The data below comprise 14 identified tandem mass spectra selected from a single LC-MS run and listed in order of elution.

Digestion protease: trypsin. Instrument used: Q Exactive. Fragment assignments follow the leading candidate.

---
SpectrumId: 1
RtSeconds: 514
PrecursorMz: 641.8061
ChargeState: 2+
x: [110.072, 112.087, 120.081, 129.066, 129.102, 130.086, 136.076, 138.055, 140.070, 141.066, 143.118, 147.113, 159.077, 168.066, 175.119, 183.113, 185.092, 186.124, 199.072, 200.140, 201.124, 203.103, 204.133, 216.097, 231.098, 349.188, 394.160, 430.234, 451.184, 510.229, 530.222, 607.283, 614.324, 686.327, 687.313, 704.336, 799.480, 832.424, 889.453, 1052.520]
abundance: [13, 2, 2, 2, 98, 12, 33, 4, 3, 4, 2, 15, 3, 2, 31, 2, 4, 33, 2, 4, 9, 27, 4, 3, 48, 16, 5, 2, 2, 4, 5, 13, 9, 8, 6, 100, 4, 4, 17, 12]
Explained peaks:
y1: 175.119
y4: 510.229
y5: 607.283
y6: 704.336
y7: 832.424
y8: 889.453
y9: 1052.520
b2: 231.098
b3: 394.160
b4: 451.184
y6-H2O: 686.327
y6-NH3: 687.313
a2: 203.103
int GK: 186.124
int YGK: 349.188
int PPGYD: 530.222
imm(R-NH3): 112.087
imm(Y): 136.076
Ranking: {"TEYGKPPGYDR": 0.99}
Error: -1.0 ppm
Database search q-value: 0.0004

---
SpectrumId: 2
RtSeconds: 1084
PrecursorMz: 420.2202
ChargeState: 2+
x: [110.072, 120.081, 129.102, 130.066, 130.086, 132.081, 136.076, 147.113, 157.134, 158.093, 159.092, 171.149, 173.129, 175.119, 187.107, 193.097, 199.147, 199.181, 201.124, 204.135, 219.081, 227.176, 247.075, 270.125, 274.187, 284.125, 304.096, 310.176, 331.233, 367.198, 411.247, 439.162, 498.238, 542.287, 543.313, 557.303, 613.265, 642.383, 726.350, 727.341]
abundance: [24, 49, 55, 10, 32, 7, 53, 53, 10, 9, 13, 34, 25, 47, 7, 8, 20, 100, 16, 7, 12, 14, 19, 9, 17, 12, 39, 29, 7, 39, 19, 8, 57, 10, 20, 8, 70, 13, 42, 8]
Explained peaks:
y1: 147.113
y2: 310.176
y3: 367.198
y4: 498.238
y5: 613.265
y6: 726.350
b2: 227.176
y1-H2O: 129.102
y1-NH3: 130.086
a2: 199.181
int DM-CO: 219.081
int DM: 247.075
int DMG: 304.096
imm(Y): 136.076
Ranking: {"LLDMGYK": 0.99}
Error: -0.0 ppm
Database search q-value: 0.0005

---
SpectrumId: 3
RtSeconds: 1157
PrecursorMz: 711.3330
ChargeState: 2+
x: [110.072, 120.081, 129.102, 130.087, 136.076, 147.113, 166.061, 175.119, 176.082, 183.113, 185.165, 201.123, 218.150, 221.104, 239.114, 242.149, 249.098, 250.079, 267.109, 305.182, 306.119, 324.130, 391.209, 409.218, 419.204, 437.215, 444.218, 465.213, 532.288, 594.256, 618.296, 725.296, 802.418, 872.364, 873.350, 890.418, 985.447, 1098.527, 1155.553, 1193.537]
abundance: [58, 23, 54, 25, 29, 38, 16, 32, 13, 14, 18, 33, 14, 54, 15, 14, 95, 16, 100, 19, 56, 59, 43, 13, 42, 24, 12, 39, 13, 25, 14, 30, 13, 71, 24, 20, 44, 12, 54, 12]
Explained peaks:
y1: 147.113
y2: 218.150
y3: 305.182
y4: 465.213
y5: 594.256
y6: 725.296
y7: 872.364
y8: 985.447
y9: 1098.527
y10: 1155.553
b2: 267.109
b3: 324.130
b4: 437.215
y1-H2O: 129.102
y1-NH3: 130.087
y2-NH3: 201.123
b2-H2O: 249.098
b3-H2O: 306.119
b4-H2O: 419.204
b5-H2O: 532.288
a2: 239.114
a4: 409.218
imm(H): 110.072
imm(F): 120.081
Ranking: {"EHGLIFMEC[Carbamidomethyl]SAK": 0.99}
Error: +2.5 ppm
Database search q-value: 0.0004

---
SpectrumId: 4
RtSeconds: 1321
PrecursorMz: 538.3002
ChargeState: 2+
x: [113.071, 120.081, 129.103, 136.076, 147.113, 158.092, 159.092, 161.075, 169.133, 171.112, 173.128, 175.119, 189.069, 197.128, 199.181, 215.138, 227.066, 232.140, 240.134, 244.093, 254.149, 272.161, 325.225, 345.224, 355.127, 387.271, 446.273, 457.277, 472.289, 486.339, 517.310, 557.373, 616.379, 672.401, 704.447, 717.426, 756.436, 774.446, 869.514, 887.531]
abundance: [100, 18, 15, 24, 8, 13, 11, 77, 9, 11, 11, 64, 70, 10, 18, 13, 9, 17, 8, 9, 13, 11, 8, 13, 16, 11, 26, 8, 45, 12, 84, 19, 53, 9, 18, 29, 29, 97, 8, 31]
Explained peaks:
y1: 175.119
y2: 232.140
y3: 345.224
y4: 446.273
y5: 517.310
y6: 616.379
y7: 717.426
y8: 774.446
y9: 887.531
b2: 189.069
y1-NH3: 158.092
y8-H2O: 756.436
y9-H2O: 869.514
a2: 161.075
int LG: 171.112
int TI-H2O: 197.128
int TI: 215.138
int LGT-H2O: 254.149
int LGT: 272.161
Ranking: {"GMLGTVATIGR": 0.99}
Error: +0.3 ppm
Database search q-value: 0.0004

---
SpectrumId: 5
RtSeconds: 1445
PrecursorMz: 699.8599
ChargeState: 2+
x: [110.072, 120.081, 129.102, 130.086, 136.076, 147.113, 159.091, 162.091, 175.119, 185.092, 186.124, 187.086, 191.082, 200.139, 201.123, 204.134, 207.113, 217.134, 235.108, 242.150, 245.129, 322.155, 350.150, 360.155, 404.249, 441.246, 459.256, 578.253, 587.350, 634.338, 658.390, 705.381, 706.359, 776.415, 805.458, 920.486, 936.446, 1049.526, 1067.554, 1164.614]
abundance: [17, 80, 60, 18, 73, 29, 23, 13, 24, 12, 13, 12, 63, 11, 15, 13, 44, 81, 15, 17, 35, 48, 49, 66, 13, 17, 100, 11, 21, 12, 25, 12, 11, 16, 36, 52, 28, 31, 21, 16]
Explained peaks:
y1: 147.113
y2: 204.134
y5: 459.256
y6: 587.350
y7: 658.390
y8: 805.458
y9: 920.486
y10: 1067.554
y11: 1164.614
b2: 235.108
y1-H2O: 129.102
y1-NH3: 130.086
y2-H2O: 186.124
y5-H2O: 441.246
a2: 207.113
int SP: 185.092
int AK: 200.139
int PF-CO: 217.134
int PF: 245.129
int PFD: 360.155
int PFDFAK: 706.359
imm(F): 120.081
Ranking: {"FSPFDFAKPGTGK": 0.99}
Error: +5.2 ppm
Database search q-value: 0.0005

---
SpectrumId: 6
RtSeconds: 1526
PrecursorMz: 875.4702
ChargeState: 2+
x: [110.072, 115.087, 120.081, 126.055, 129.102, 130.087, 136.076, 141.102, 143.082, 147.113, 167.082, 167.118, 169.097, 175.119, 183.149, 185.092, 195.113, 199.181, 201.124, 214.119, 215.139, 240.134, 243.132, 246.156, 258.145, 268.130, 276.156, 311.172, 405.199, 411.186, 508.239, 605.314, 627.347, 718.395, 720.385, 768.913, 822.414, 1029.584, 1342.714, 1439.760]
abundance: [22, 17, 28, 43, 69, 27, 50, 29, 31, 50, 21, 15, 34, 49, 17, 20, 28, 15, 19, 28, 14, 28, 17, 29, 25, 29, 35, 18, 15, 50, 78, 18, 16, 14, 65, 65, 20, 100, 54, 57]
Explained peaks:
y1: 147.113
y2: 276.156
y3: 405.199
y5: 605.314
y6: 718.395
y9: 1029.584
y12: 1342.714
y13: 1439.760
y13++: 720.385
y14++: 768.913
b2: 143.082
b3: 214.119
b4: 311.172
y1-H2O: 129.102
y1-NH3: 130.087
y2-H2O: 258.145
a2: 115.087
int AP-CO: 141.102
int PP-CO: 167.118
int AP: 169.097
int PP: 195.113
int TV: 201.124
int LT: 215.139
int AAP: 240.134
int PPTD: 411.186
int PPPTD: 508.239
Ranking: {"AAAPPPTDPLTLTVEEK": 0.99}
Error: +3.6 ppm
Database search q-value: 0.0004

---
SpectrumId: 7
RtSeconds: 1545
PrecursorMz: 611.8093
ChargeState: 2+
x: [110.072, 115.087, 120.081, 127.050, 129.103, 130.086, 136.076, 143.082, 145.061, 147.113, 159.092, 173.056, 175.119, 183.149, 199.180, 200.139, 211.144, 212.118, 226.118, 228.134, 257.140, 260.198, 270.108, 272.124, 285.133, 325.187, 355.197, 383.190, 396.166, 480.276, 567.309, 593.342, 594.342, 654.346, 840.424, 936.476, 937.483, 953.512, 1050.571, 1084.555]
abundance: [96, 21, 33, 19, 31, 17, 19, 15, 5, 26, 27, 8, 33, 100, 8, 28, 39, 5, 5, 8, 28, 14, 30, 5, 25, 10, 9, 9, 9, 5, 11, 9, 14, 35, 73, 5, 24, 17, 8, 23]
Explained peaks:
y1: 147.113
y2: 260.198
y4: 480.276
y5: 567.309
y6: 654.346
y7: 840.424
y8: 953.512
y9: 1050.571
b2: 173.056
b3: 270.108
b4: 383.190
y1-H2O: 129.103
y1-NH3: 130.086
y8-NH3: 936.476
a2: 145.061
a4: 355.197
imm(Y): 136.076
imm(W): 159.092
Ranking: {"GDPLWSSGYLK": 0.99}
Error: +0.9 ppm
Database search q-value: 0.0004

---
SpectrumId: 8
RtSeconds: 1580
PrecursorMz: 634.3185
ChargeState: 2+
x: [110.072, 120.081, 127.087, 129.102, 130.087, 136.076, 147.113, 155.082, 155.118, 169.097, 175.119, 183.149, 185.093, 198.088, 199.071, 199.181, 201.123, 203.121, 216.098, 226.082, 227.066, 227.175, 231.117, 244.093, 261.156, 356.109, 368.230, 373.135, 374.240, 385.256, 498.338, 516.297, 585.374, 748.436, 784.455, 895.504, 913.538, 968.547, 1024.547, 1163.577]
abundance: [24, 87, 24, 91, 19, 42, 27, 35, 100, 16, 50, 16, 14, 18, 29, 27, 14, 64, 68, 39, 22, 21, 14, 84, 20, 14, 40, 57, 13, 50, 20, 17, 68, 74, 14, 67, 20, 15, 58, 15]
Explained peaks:
y1: 175.119
y3: 385.256
y4: 498.338
y5: 585.374
y6: 748.436
y7: 895.504
y8: 1024.547
b2: 244.093
b3: 373.135
y3-NH3: 368.230
b2-H2O: 226.082
b2-NH3: 227.066
b3-NH3: 356.109
a2: 216.098
int SL: 201.123
imm(F): 120.081
imm(Y): 136.076
Ranking: {"NEEFYSLPLR": 0.99}
Error: -1.6 ppm
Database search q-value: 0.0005

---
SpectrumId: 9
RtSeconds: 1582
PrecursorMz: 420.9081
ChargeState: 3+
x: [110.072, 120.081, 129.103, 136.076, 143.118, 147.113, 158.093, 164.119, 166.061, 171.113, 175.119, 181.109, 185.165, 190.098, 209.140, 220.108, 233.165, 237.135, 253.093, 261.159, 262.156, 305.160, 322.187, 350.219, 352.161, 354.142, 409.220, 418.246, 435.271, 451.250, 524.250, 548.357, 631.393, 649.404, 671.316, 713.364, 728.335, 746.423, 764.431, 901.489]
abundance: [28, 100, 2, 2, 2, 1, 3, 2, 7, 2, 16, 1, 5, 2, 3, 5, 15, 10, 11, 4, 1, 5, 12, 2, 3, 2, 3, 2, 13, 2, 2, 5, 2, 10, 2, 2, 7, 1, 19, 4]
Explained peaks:
y1: 175.119
y2: 322.187
y3: 435.271
y4: 548.357
y5: 649.404
y6: 764.431
y7: 901.489
y7++: 451.250
b2: 261.159
b6: 713.364
y1-NH3: 158.093
y2-NH3: 305.160
y3-NH3: 418.246
y5-H2O: 631.393
y6-H2O: 746.423
a2: 233.165
int VH-CO: 209.140
int VH: 237.135
int HD: 253.093
int LVH: 350.219
int VHD: 352.161
int HDT: 354.142
imm(H): 110.072
imm(F): 120.081
Ranking: {"FLVHDTLLFR": 0.99}
Error: -0.1 ppm
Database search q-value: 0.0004

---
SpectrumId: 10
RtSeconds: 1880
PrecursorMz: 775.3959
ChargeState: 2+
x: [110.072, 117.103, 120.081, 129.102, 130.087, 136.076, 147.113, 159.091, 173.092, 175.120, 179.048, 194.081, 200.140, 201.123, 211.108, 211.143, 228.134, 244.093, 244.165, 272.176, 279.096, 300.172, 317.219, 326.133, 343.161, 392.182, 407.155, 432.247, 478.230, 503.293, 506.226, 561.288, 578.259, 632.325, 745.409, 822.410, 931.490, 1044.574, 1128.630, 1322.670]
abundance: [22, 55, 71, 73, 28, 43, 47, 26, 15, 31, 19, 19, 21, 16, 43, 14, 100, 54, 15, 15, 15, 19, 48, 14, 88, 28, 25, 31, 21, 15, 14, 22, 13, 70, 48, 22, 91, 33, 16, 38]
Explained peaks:
y1: 147.113
y3: 317.219
y4: 432.247
y5: 561.288
y6: 632.325
y7: 745.409
y8: 931.490
y9: 1044.574
y11: 1322.670
b2: 228.134
b3: 343.161
b4: 506.226
y1-H2O: 129.102
y1-NH3: 130.087
b2-NH3: 211.108
b3-NH3: 326.133
a2: 200.140
a4: 478.230
int QD: 244.093
int IW-CO: 272.176
int DY: 279.096
int IW: 300.172
int DYI: 392.182
int QDY: 407.155
int DYIW: 578.259
imm(Y): 136.076
imm(W): 159.091
Ranking: {"VQDYIWIAEDGLK": 0.99}
Error: -3.3 ppm
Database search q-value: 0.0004

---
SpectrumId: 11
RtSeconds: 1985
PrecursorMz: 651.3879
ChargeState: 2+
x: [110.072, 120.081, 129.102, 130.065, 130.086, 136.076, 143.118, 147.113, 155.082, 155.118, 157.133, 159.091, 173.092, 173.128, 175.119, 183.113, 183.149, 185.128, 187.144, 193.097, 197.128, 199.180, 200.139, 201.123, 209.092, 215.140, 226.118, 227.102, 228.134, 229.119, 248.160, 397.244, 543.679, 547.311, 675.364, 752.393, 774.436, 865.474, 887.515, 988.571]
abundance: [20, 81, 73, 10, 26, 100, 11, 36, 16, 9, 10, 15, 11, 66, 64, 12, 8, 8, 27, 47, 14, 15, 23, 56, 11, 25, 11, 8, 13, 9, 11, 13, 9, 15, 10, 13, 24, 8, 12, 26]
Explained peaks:
y1: 147.113
y2: 248.160
y5: 547.311
y6: 675.364
y7: 774.436
y8: 887.515
y9: 988.571
b2: 201.123
y1-H2O: 129.102
y1-NH3: 130.086
b2-H2O: 183.113
b4-H2O: 397.244
a2: 173.128
Ranking: {"SLITLVQGLETK": 0.99}
Error: +0.8 ppm
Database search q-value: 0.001

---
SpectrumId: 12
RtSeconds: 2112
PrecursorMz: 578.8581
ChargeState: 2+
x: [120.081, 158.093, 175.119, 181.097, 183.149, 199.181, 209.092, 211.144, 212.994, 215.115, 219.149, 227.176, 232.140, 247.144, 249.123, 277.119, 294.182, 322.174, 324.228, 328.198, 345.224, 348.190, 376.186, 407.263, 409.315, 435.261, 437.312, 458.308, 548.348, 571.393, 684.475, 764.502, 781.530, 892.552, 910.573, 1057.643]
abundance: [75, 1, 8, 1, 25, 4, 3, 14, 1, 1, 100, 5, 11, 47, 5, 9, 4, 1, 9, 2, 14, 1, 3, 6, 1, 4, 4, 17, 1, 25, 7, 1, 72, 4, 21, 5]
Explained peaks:
y1: 175.119
y2: 232.140
y3: 345.224
y4: 458.308
y5: 571.393
y6: 684.475
y7: 781.530
y8: 910.573
y9: 1057.643
b2: 247.144
b3: 376.186
y1-NH3: 158.093
y2-NH3: 215.115
y3-NH3: 328.198
y7-NH3: 764.502
a2: 219.149
a3: 348.190
int PI-CO: 183.149
int IL-CO: 199.181
int PI: 211.144
int IL: 227.176
int FE-CO: 249.123
int FE: 277.119
int PIL: 324.228
int PILL: 437.312
imm(F): 120.081
Ranking: {"VFEPILLLGR": 0.99}
Error: +0.1 ppm
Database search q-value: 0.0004

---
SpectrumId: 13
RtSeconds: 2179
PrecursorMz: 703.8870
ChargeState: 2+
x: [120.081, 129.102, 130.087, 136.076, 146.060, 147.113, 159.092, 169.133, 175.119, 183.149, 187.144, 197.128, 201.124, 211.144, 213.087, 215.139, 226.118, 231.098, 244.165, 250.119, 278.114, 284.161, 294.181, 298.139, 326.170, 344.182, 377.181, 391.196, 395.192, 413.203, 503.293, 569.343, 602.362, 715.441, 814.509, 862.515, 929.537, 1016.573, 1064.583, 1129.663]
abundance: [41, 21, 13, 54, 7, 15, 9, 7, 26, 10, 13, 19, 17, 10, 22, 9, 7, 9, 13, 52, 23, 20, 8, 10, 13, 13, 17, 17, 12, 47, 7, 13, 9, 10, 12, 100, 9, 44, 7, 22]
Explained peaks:
y1: 175.119
y4: 503.293
y5: 602.362
y6: 715.441
y7: 814.509
y8: 929.537
y9: 1016.573
y10: 1129.663
b2: 278.114
b3: 391.196
a2: 250.119
imm(Y): 136.076
Ranking: {"NYISDVIVQLSR": 0.99}
Error: +2.1 ppm
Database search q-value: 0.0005

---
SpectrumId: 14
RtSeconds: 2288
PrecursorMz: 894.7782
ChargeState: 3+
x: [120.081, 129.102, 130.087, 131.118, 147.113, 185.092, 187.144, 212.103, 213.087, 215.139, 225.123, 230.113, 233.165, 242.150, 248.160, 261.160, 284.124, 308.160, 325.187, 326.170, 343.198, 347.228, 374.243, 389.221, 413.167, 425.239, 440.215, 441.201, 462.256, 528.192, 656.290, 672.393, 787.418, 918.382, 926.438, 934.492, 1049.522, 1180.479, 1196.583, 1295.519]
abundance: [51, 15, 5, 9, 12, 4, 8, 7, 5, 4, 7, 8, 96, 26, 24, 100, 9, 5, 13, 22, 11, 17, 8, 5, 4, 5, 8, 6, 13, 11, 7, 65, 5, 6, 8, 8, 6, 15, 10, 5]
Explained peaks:
y1: 147.113
y2: 248.160
y3: 347.228
y4: 462.256
y6: 672.393
y7: 787.418
y8: 934.492
y9: 1049.522
y10: 1196.583
y16++: 926.438
b2: 261.160
b3: 374.243
y1-H2O: 129.102
y1-NH3: 130.087
a2: 233.165
int DP-CO: 185.092
int TI-CO: 187.144
int QT-H2O: 212.103
int DP: 213.087
int TI: 215.139
int QT: 230.113
int IQ: 242.150
int DPA: 284.124
int IQT-H2O: 325.187
int IDP: 326.170
int IQT: 343.198
int FIQ: 389.221
int PADE: 413.167
int PLDV: 425.239
int DPLD: 441.201
int PADED: 528.192
int PADEDK: 656.290
imm(F): 120.081
Ranking: {"LFIQTIDPADEDKFDFDPLDVTK": 0.99}
Error: +0.6 ppm
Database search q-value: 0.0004